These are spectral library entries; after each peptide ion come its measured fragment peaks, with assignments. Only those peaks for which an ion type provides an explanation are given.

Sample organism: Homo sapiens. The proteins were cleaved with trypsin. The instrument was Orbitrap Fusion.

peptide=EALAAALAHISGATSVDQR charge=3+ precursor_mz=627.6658
	x: 110.071 | height: 10 | label: Imm-H
	x: 157.134 | height: 14 | label: internal-AL-CO
	x: 173.092 | height: 27 | label: a2+
	x: 175.119 | height: 17 | label: y1+
	x: 183.077 | height: 11 | label: b2-H2O+
	x: 185.128 | height: 7 | label: internal-AL
	x: 201.087 | height: 32 | label: b2+
	x: 296.161 | height: 41 | label: b3-H2O+
	x: 303.178 | height: 74 | label: y2+
	x: 314.172 | height: 9 | label: b3+
	x: 322.190 | height: 13 | label: internal-LAH
	x: 327.205 | height: 8 | label: internal-ALAA
	x: 367.199 | height: 24 | label: b4-H2O+
	x: 393.225 | height: 11 | label: internal-ALAH
	x: 585.801 | height: 23 | label: y11++
	x: 604.305 | height: 15 | label: y5+
	x: 621.321 | height: 10 | label: y12++
	x: 705.358 | height: 13 | label: y6+
	x: 713.378 | height: 13 | label: y14++
	x: 713.881 | height: 15 | label: y14++ isotope
	x: 748.899 | height: 38 | label: y15++
	x: 776.394 | height: 9 | label: y7+
	x: 784.418 | height: 33 | label: y16++
	x: 833.412 | height: 27 | label: y8+
	x: 840.970 | height: 9 | label: y17++
	x: 920.447 | height: 100 | label: y9+
	x: 1033.532 | height: 39 | label: y10+
	x: 1170.589 | height: 19 | label: y11+
Assignment confidence: 0.99